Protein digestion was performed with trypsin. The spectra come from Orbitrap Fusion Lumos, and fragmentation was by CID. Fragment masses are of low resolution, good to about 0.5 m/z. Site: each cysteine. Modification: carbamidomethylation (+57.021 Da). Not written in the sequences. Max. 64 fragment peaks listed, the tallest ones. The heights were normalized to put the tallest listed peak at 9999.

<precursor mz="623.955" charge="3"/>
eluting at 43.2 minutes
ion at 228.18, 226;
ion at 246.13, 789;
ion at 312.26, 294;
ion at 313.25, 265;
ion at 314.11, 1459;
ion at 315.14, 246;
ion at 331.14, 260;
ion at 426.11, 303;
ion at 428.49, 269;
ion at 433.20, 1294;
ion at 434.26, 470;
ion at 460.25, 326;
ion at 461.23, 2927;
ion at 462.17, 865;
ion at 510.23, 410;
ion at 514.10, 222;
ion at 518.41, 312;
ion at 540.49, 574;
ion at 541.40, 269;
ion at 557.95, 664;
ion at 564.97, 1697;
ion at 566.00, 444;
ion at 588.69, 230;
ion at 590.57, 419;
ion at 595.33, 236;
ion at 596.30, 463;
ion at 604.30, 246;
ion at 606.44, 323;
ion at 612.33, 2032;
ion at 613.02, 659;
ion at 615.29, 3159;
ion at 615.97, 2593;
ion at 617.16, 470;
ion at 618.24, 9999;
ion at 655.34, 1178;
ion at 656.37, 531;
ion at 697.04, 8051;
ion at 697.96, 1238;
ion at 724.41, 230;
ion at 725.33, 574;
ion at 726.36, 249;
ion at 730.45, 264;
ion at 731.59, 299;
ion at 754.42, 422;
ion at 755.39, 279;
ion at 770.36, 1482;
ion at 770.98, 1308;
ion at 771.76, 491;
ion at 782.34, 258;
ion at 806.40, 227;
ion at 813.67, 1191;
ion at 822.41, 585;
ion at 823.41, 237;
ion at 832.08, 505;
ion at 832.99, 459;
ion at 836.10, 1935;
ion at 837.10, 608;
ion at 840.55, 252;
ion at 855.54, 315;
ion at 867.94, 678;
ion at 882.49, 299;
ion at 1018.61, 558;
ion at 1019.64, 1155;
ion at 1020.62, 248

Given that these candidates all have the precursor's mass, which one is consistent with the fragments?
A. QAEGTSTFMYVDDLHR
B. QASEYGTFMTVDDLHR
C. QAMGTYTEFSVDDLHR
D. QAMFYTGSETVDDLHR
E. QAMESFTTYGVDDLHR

D.

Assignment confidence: secure
Interpreted peaks: 618.24 prec-H2O^3 | 697.04 y12^2 | 615.29 y11^2 | 461.23 b4-NH3 | 836.10 y14^2 | 564.97 y10^2 | 770.36 y13^2 | 314.11 b3-NH3 | 655.34 y5 | 462.17 b4-NH3 13C | 725.33 b6-NH3 | 656.37 y5 13C | 754.42 y6 | 460.25 b4-H2O | 855.54 y7 | 312.26 y2 | 331.14 b3 | 782.34 b7-NH3 | 726.36 b6-NH3 13C